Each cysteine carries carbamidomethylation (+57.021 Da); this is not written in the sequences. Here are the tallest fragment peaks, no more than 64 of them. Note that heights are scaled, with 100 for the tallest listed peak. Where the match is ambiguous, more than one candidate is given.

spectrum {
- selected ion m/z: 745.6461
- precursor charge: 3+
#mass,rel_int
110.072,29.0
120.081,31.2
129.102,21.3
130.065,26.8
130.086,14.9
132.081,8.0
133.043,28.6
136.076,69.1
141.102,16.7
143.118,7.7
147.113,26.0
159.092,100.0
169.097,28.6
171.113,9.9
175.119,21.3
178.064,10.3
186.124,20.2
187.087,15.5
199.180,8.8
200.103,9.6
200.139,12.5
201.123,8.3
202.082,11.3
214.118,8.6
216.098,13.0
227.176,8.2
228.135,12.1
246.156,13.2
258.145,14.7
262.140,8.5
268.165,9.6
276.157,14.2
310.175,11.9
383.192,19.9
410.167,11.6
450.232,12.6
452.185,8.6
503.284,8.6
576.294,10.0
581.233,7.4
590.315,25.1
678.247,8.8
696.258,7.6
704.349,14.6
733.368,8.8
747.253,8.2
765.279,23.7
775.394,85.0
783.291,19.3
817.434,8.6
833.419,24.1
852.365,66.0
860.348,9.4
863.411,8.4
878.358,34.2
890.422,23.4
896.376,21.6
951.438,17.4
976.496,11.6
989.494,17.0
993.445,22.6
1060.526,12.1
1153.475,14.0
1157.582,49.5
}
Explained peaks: 147.11 y1 +K | 276.16 y2 +E | 503.28 y4 +NI | 590.32 y5 +S | 833.42 y7 +GW | 993.45 y8 +C | 1153.48 y9 +C | 452.19 b4 | 581.23 b5 +E | 696.26 b6 +D | 783.29 b7 +S | 896.38 b8 +I | 129.10 y1-H2O | 130.09 y1-NH3 | 258.15 y2-H2O | 678.25 b6-H2O | 765.28 b7-H2O | 878.36 b8-H2O | 216.10 a2 | 110.07 H immonium | 133.04 C(cam) immonium | 159.09 W immonium
Proposed sequence: ENAHEDSIWCCGWSNIEK
Certainty: very strong
Modified residues: only the fixed ones | Formula: C94H135N27O33S2 | Error: +0.3 ppm | Intensity explained: 38% | Measured neutral mass: 2233.916 Da

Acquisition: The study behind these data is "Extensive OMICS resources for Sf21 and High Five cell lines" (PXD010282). Species listed for the study: Spodoptera frugiperda and Trichoplusia ni. Sample conditions: strain: Sf21; material: cells; extract: tryptic peptides, high pH reversed-phase prefractionated; method: MaxQuant Andromeda peak list, HCD FTMS. Cleaved with trypsin. Processing: isotope clusters collapsed and converted to charge 1; other peaks left as measured.